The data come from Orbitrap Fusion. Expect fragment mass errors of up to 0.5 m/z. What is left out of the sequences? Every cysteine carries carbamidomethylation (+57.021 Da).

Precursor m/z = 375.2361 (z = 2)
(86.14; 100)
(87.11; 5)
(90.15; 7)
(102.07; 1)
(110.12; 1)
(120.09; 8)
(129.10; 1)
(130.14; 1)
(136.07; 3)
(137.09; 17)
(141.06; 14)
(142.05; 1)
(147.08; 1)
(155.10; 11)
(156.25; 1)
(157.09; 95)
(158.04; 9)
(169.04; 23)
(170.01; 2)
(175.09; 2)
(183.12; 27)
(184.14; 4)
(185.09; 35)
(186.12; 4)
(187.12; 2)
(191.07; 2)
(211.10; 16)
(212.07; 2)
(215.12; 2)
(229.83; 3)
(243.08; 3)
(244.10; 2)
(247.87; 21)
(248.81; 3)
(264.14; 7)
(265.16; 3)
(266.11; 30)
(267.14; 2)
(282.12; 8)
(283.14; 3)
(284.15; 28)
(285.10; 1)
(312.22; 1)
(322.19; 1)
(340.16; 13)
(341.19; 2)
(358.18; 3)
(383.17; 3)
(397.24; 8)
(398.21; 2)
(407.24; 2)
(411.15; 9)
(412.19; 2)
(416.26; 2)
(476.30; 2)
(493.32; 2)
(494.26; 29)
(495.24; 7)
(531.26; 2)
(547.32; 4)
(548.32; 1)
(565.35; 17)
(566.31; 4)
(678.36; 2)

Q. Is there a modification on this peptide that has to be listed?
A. Yes - a heavy SILAC label on K7.

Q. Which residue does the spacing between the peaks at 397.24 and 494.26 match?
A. Peak-to-peak difference 97.02; matches proline (P), residue mass 97.05.

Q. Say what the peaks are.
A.
ion	m/z
y1	155.10
y2	284.15
y3	397.24
y4	494.26
y4²⁺	247.87
y5	565.35
y6²⁺	340.16
b2	185.09
y1-H2O	137.09
y2-H2O	266.11
y5-H2O	547.32
a2	157.09
immonium L/I	86.14
y3+i	398.21
y4+i	495.24
y5+i	566.31

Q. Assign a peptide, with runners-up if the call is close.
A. ALAPIEK(+8.01)
Confidence in the match: 99%

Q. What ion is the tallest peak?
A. Identity of m/z 86.14: immonium L/I - the immonium ion of leucine or isoleucine.